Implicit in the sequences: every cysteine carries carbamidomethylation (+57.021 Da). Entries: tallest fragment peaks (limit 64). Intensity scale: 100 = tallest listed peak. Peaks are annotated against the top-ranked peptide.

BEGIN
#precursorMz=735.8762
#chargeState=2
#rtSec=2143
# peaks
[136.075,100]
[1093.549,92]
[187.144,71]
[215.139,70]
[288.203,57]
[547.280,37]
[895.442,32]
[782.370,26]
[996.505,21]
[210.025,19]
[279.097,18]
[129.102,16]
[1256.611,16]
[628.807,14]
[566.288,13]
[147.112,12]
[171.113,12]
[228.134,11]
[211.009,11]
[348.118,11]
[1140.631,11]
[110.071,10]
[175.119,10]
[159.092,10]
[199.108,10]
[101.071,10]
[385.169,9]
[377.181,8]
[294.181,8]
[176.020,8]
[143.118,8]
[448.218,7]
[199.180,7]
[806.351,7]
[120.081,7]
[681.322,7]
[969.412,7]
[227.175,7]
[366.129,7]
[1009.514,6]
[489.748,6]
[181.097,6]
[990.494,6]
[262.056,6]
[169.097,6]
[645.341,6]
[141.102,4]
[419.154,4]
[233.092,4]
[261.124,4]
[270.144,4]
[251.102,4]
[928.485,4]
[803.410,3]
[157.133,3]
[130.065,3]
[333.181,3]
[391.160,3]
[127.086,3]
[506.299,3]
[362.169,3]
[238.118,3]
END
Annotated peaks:
- immonium Y, 136.08
- y9, 1093.55
- a2, 187.14
- b2, 215.14
- y2, 288.20
- y9^2, 547.28
- y7, 895.44
- y6, 782.37
- y8, 996.51
- int(DY), 279.10
- y10, 1256.61
- y10^2, 628.81
- y4, 566.29
- int(PT-CO), 171.11
- y1, 175.12
- int(PT), 199.11
- y5, 681.32
- y8-H2O^2, 489.75
- int(PT-H2O), 181.10
- int(YP), 261.12
- int(DY-CO), 251.10
- int(YPT), 362.17
Possible peptides:
#1 TLYPTLTDYDIR	0.99
Modified residues: none
Intensity explained: 69%
Cleavages seen: 9 of 11
Neutral mass: 1469.738 Da

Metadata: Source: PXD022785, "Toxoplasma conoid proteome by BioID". The sample was taken from Toxoplasma gondii RH. The study sought to identify conoid-associated proteins in Toxoplasma gondii tachyzoites by proximity biotinylation (BioID). Three apical bait proteins (SAS6L, RNG2, MORN3) were fused to the biotin ligase BirA*, and streptavidin-enriched proteins were compared with those from the untagged parental line by label-free spectral counting. About 2 billion tachyzoites given 150 µM biotin for 24 h, lysed in RIPA, streptavidin magnetic bead enrichment, on-bead trypsin digestion, C18 desalting; nano-UPLC C18 30-min gradient, Q Exactive DDA top-20 HCD, positive mode. Recorded for this sample: strain: RH Δku80 TATi; material: tachyzoites; treatment: biotin; dose: 150 µM; time: 24 h; medium: ED1 medium in human foreskin fibroblasts; extract: streptavidin pulldown. Enzyme: trypsin. The instrument was Q Exactive.